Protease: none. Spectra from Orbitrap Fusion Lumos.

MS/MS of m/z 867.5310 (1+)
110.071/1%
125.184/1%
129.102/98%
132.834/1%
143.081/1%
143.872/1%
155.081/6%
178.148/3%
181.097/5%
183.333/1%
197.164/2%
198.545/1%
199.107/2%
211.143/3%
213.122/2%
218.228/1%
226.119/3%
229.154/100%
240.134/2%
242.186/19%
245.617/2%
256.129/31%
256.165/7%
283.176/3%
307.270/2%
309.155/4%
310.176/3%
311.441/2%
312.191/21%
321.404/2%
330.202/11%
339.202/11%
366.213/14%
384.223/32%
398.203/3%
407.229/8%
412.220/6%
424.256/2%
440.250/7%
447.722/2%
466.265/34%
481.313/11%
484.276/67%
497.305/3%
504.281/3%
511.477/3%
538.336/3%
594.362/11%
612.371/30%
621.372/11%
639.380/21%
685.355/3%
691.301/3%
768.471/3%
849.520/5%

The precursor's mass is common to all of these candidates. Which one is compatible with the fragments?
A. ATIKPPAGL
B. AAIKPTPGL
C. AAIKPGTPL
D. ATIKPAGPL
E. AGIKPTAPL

C; AAIKPGTPL.

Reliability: almost certain, 99%
Explained peaks: b2 (143.081), internal-PG (155.081), internal-TP-H2O (181.097), internal-TP (199.107), y2-H2O (211.143), y2 (229.154), internal-IK (242.186), internal-PGT (256.129), b3 (256.165), internal-KPG (283.176), y3-H2O (312.191), y3 (330.202), internal-KPGT (384.223), y5-H2O (466.265), b5 (481.313), y5 (484.276), b6 (538.336), y6-H2O (594.362), y6 (612.371), b7-H2O (621.372), b7 (639.380), parent-H2O (849.520)